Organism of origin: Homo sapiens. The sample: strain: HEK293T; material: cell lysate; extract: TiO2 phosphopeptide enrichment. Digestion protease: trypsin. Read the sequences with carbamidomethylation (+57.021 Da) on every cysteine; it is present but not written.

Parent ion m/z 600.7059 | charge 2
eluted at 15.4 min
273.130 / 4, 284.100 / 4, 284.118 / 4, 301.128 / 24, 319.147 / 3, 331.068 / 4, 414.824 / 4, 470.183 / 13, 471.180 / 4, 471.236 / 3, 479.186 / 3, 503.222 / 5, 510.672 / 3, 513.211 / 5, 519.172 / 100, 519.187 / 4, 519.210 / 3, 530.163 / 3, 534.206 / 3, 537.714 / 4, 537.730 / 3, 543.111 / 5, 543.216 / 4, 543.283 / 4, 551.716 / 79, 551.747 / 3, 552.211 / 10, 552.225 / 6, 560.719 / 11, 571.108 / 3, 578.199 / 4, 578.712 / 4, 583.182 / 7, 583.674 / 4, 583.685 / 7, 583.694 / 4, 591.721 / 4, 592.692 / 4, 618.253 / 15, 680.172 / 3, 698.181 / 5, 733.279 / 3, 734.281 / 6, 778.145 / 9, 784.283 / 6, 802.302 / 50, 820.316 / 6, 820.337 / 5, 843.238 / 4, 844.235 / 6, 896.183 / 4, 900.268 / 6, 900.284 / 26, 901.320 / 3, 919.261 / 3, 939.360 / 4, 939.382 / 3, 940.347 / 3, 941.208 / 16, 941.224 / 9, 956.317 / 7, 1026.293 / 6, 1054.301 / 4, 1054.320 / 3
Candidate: YHS[Phospho]DDY[Phospho]IK [99%]
Chemical formula: C47H67N11O22P2
Calculated monoisotopic mass: 1199.3937 Da
Protein match: Histone deacetylase 1 (HDAC1, Q13547)
Location: 67-74
Taxon: Homo sapiens
Stretches of unproven order: none
Fragment matches: 503.222 y3; 618.253 y4; 733.279 y5; 900.284 y6; 519.172 y7++; 301.128 b2; 698.181 b5; 941.208 b6; 1054.301 b7; 802.302 y6-H3PO4; 939.360 y7-H3PO4; 470.183 y7-H3PO4++; 680.172 b5-H2O; 843.238 b6-H3PO4; 956.317 b7-H3PO4; 1026.293 a7; 551.716 precursor-H3PO4++